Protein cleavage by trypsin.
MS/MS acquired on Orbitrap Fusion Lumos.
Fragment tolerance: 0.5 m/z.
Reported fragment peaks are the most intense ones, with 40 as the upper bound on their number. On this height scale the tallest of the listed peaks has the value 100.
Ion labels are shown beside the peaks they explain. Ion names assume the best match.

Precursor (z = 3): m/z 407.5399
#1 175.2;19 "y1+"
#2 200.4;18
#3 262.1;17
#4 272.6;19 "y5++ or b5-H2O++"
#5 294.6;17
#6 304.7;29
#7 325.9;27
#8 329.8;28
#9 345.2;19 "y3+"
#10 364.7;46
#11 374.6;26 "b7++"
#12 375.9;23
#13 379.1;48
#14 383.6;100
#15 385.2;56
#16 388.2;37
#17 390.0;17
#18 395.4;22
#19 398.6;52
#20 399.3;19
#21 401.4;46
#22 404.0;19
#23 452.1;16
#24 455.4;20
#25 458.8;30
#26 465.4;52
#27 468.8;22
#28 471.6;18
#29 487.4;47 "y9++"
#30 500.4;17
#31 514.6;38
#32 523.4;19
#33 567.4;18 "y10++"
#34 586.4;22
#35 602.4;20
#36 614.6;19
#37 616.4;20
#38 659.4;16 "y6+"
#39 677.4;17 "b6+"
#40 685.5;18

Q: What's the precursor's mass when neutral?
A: The calculation (m/z − 1.00728) × 3 returns 1219.598 Da.

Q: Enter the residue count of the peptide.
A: The peptide has 11 residues.

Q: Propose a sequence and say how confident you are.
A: SC[Carbamidomethyl]GEKDAKGLR [almost certain]

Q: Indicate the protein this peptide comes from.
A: mitogen-activated protein kinase kinase kinase (MAP3K5, A0A6J0SJ01), residues 1001 to 1011.

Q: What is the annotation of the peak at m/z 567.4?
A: For m/z 567.4, the assignment is y10++: the last 10 residues (CGEKDAKGLR), charge 2+.

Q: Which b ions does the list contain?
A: b6 and b7.